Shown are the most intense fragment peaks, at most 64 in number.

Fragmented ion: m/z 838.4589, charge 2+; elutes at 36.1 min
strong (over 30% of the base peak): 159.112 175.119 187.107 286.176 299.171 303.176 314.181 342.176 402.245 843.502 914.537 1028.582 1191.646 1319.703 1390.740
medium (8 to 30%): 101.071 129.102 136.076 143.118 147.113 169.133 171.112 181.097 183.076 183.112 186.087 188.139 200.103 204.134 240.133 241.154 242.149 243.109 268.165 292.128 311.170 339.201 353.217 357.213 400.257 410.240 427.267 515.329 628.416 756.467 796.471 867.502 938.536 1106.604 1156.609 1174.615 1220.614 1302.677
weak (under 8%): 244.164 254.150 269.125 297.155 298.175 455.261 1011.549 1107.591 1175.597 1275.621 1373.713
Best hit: SVVAQYNASQLIVQR
Est. probability: 99%
Mods: none | Elemental formula: C73H122N22O23 | Precursor mass error: -1.2 ppm | Intensity explained: 68% | Bond coverage: 13 of 14 | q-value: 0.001 | Measured neutral mass: 1674.903 Da
Peak assignments: y(1) at 175.119, y(2) at 303.176, y(3) at 402.245, y(4) at 515.329, y(5) at 628.416, y(6) at 756.467, y(7) at 843.502, y(8) at 914.537, y(9) at 1028.582, y(10) at 1191.646, y(11) at 1319.703, y(12) at 1390.740, b(2) at 187.107, b(3) at 286.176, b(4) at 357.213, y(9)-NH3 at 1011.549, y(10)-NH3 at 1174.615, y(11)-NH3 at 1302.677, y(12)-NH3 at 1373.713, b(3)-H2O at 268.165, b(4)-H2O at 339.201, a(2) at 159.112, VA-CO internal at 143.118, VA internal at 171.112, NA internal at 186.087, AQ internal at 200.103, QL internal at 242.149, QY internal at 292.128, VAQ internal at 299.171, imm. Q at 101.071, imm. Y at 136.076

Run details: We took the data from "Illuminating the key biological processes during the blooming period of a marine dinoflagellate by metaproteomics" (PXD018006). The origin of the sample is Prorocentrum donghaiense. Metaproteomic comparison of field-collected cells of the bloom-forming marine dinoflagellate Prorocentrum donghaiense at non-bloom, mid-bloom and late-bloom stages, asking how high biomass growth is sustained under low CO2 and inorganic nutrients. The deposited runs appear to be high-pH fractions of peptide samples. Trypsin digestion, Strata-X C18 desalting, high-pH reversed-phase fractionation into 10 fractions, each analysed twice by nano-LC-MS/MS on a Q Exactive HF, data-dependent top-30 acquisition, label-free. Experimental condition: material: cells (field phytoplankton); setting: coastal sea, dinoflagellate bloom area; extract: tryptic peptides, high-pH reversed-phase fraction. Peptides were produced with trypsin as the protease. How were the spectra acquired? On Q Exactive HF, using HCD.